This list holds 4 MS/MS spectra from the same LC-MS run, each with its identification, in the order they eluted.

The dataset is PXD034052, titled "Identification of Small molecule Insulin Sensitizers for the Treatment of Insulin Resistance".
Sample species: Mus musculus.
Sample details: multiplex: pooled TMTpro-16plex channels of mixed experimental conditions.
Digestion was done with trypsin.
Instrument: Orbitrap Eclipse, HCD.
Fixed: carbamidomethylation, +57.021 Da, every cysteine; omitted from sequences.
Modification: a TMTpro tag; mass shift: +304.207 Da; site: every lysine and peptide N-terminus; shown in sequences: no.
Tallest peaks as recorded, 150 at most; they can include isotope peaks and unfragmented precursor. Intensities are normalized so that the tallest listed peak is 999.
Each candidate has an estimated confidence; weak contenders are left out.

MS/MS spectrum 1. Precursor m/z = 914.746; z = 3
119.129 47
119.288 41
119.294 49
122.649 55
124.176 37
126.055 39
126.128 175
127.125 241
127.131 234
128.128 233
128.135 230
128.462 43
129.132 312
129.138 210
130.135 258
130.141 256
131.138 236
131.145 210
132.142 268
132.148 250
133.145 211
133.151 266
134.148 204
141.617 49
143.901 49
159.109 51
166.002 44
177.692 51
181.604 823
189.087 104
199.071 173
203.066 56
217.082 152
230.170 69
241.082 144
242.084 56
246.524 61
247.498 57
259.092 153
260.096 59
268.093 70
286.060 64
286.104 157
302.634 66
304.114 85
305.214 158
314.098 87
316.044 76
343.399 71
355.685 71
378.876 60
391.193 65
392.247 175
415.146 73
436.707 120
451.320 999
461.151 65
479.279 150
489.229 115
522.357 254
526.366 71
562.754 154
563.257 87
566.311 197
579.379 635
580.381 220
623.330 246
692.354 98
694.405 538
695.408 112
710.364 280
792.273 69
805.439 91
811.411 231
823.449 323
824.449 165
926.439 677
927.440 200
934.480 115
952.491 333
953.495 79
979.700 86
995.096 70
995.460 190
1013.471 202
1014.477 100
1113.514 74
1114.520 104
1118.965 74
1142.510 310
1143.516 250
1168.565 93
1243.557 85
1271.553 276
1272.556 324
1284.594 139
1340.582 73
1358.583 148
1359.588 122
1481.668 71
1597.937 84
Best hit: SSSGSTDSEESTDSEEEDGAK
Confidence: 0.99
Modifications: only the fixed ones | Source protein: Serine/threonine-protein phosphatase 6 regulatory subunit 3 (Ppp6r3, Q922D4) | Precursor neutral mass: 2741.216 Da
Annotation: y1 = 451.320 | b7 = 926.439 | y3 = 579.379 | y4 = 694.405 | y6 = 952.491 | b10 isotope = 1272.556 | y5 = 823.449 | reporter = 129.132 | b9 = 1142.510 | b5 = 710.364 | b10 = 1271.553 | reporter = 132.142 | reporter = 133.151 | reporter = 130.135 | reporter = 130.141 | y2 = 522.357 | reporter = 132.148 | b9 isotope = 1143.516 | b4 = 623.330 | reporter = 127.125 | reporter = 131.138 | reporter = 127.131 | reporter = 128.128 | b6 = 811.411 | reporter = 128.135 | y3 isotope = 580.381 | reporter = 133.145 | reporter = 131.145 | reporter = 129.138 | reporter = 134.148 | b8 = 1013.471 | b7 isotope = 927.440 | b3 = 566.311 | b8-18 = 995.460 | b1 = 392.247 | reporter = 126.128 | TD-18 internal = 199.071 | y5 isotope = 824.449 | whole tag = 305.214 | STD-18 internal = 286.104 | EE internal = 259.092 | TD internal = 217.082 | b2 = 479.279 | b11 = 1358.583 | EE-18 internal = 241.082 | b11 isotope = 1359.588 | y6-18 = 934.480 | y4 isotope = 695.408 | a9 = 1114.520 | ST internal = 189.087 | b8 isotope = 1014.477 | b5-18 = 692.354 | y8 = 1168.565 | y5-18 = 805.439 | STD internal = 304.114 | a10 = 1243.557 | y6 isotope = 953.495 | b11-18 = 1340.582 | DSEE internal = 461.151 | EE internal isotope = 260.096 | DS internal = 203.066 | EE-18 internal isotope = 242.084

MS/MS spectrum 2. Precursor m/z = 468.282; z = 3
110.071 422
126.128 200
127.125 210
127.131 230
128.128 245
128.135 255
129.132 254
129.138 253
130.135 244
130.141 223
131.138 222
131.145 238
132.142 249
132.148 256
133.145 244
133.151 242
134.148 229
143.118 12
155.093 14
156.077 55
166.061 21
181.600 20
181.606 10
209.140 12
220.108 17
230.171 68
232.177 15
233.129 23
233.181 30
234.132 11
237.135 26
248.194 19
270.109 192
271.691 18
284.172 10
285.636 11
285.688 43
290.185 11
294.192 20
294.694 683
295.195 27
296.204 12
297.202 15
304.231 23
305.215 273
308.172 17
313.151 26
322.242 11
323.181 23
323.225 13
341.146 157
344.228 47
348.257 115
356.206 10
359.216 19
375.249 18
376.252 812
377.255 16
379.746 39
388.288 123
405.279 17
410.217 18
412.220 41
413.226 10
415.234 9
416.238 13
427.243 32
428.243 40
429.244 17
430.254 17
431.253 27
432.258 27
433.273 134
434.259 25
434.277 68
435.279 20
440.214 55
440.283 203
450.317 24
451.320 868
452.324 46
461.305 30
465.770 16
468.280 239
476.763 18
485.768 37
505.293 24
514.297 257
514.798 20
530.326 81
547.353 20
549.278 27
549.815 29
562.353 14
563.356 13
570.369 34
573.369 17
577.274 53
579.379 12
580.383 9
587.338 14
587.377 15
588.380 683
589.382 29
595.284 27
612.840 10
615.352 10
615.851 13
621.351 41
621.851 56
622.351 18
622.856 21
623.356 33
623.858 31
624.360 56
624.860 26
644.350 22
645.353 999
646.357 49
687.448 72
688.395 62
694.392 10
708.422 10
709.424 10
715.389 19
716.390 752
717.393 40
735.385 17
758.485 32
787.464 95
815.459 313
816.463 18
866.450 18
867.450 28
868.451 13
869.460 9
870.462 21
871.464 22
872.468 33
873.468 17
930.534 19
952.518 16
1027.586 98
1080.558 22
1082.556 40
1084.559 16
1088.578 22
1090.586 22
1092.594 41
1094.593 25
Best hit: APGDAVHK
Confidence: 0.99
Modifications: only the fixed ones | Source protein: Mothers against decapentaplegic homolog 4 (Smad4, P97471) | Precursor neutral mass: 1401.824 Da
Annotation: b4 = 645.353 | y1 = 451.320 | b1 = 376.252 | b5 = 716.390 | y2^2+ = 294.694 | y2 = 588.380 | H immonium = 110.071 | b6 = 815.459 | whole tag = 305.215 | y7^2+ = 514.297 | reporter = 132.148 | reporter = 128.135 | reporter = 129.132 | reporter = 129.138 | reporter = 132.142 | reporter = 128.128 | reporter = 130.135 | reporter = 133.145 | reporter = 133.151 | precursor^3+ = 468.280 | reporter = 131.145 | reporter = 127.131 | reporter = 134.148 | reporter = 130.141 | reporter = 131.138 | reporter = 127.125 | reporter = 126.128 | PGD internal = 270.109 | PGDA internal = 341.146 | a1 = 348.257 | y7 = 1027.586 | a6 = 787.464 | b3 = 530.326 | y3 = 687.448 | a5 = 688.395 | PGDAV internal = 440.214 | PGDAVH internal = 577.274 | b4 isotope = 646.357 | y3^2+ = 344.228 | y1 isotope = 452.324 | b5 isotope = 717.393 | y4^2+ = 379.746 | y2-18 = 570.369 | y4 = 758.485 | y2 isotope = 589.382 | y2^2+ isotope = 295.195 | VH internal = 237.135 | y7-18^2+ = 505.293 | y7^2+ isotope = 514.798 | y6 = 930.534 | b6 isotope = 816.463 | b7^2+ = 476.763 | AVH internal = 308.172 | b1 isotope = 377.255 | b7 = 952.518 | y6^2+ = 465.770 | VH-28 internal = 209.140

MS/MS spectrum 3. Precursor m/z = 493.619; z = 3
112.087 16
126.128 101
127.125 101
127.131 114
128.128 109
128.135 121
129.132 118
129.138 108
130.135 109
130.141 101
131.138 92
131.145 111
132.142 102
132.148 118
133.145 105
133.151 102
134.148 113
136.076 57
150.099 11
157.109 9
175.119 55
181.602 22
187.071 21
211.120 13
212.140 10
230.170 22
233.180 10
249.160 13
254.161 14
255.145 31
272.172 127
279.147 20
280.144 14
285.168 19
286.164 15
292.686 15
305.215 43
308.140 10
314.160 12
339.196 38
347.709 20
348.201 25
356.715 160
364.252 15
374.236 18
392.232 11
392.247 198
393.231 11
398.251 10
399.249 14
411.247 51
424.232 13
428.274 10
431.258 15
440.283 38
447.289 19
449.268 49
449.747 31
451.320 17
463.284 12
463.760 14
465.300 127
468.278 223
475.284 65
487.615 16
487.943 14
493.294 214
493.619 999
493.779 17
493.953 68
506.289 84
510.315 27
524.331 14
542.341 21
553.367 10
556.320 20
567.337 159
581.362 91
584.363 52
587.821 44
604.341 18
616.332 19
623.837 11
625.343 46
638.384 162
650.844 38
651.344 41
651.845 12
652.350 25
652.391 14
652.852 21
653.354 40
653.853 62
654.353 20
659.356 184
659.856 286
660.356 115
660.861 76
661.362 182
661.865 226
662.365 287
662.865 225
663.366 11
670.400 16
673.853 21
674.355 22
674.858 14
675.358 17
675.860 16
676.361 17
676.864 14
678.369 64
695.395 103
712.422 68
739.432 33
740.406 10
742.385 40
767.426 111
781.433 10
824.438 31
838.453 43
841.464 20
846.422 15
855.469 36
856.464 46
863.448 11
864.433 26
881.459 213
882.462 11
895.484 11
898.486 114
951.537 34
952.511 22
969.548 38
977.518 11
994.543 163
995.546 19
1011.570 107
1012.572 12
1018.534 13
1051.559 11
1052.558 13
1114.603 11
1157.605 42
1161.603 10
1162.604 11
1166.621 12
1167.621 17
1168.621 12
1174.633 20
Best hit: YLGEQGVRPR
Confidence: 0.99
Modifications: only the fixed ones | Source protein: Phosphoethanolamine/phosphocholine phosphatase (Phospho1, Q8R2H9) | Precursor neutral mass: 1477.835 Da
Annotation: precursor^3+ = 493.619 | b1 = 468.278 | y8-17 = 881.459 | y9-17 = 994.543 | b3 = 638.384 | y6^2+ = 356.715 | y5-17 = 567.337 | y2 = 272.172 | reporter = 128.135 | reporter = 132.148 | reporter = 129.132 | reporter = 127.131 | y8 = 898.486 | reporter = 134.148 | b4 = 767.426 | reporter = 131.145 | reporter = 130.135 | reporter = 128.128 | reporter = 129.138 | y9 = 1011.570 | reporter = 133.145 | y6-17 = 695.395 | reporter = 132.142 | reporter = 133.151 | reporter = 127.125 | reporter = 126.128 | reporter = 130.141 | reporter = 131.138 | b2 = 581.362 | y9^2+ = 506.289 | precursor^3+ isotope = 493.953 | y6 = 712.422 | Y immonium = 136.076 | y1 = 175.119 | y5 = 584.363 | y3-17 = 411.247 | whole tag = 305.215 | a1 = 440.283 | a4 = 739.432 | y7-17 = 824.438 | y8^2+ = 449.747 | y2-17 = 255.145 | y4-17 = 510.315 | y6-17^2+ = 348.201 | b6 = 952.511 | GE internal = 187.071 | y7 = 841.464 | y9-17 isotope = 995.546 | b8^2+ = 604.341 | R-17 immonium = 112.087 | precursor-18^3+ = 487.615 | y5^2+ = 292.686 | y2-18 = 254.161 | precursor-17^3+ = 487.943 | y9 isotope = 1012.572 | y8-17 isotope = 882.462 | b5 = 895.484 | a2 = 553.367 | y3 = 428.274 | y1-18 = 157.109

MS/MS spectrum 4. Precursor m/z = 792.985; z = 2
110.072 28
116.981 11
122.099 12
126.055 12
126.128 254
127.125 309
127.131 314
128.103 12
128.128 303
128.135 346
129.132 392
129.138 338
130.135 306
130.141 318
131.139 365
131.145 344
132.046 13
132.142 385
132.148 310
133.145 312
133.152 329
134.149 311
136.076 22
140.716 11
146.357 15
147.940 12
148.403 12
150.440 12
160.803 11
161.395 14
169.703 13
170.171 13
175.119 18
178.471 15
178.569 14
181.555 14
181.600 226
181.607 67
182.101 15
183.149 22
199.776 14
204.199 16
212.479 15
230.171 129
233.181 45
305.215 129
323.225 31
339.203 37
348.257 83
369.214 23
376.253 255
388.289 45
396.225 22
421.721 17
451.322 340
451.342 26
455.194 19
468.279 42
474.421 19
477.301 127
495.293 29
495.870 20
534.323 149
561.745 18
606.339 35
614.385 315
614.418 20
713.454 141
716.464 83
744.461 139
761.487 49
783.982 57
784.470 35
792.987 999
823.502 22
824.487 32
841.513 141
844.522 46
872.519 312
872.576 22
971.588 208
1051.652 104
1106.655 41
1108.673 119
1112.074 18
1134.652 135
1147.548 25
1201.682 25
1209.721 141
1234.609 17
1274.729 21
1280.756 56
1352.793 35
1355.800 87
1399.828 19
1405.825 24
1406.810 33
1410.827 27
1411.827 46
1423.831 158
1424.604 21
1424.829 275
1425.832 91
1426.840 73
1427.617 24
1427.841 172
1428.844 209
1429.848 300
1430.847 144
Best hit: ATGPLQVYK
Confidence: 0.99
Modifications: only the fixed ones | Source protein: Peroxisomal targeting signal 2 receptor (Pex7, P97865) | Precursor neutral mass: 1583.955 Da
Annotation: precursor^2+ = 792.987 | reporter = 129.132 | reporter = 132.142 | reporter = 131.139 | reporter = 128.135 | reporter = 131.145 | y1 = 451.322 | reporter = 129.138 | reporter = 133.152 | reporter = 130.141 | y2 = 614.385 | reporter = 127.131 | b6 = 872.519 | reporter = 133.145 | reporter = 134.149 | reporter = 132.148 | reporter = 127.125 | reporter = 130.135 | reporter = 128.128 | b1 = 376.253 | reporter = 126.128 | b7 = 971.588 | b3 = 534.323 | y3 = 713.454 | y4 = 841.513 | y8 = 1209.721 | b5 = 744.461 | b8 = 1134.652 | whole tag = 305.215 | b2 = 477.301 | y7 = 1108.673 | y6 = 1051.652 | a1 = 348.257 | a5 = 716.464 | precursor-18^2+ = 783.982 | a6 = 844.522 | a8 = 1106.655 | PLQ internal = 339.203 | precursor-17^2+ = 784.470 | y4-17 = 824.487 | TGPL internal = 369.214 | y4-18 = 823.502 | GPLQ internal = 396.225 | Y immonium = 136.076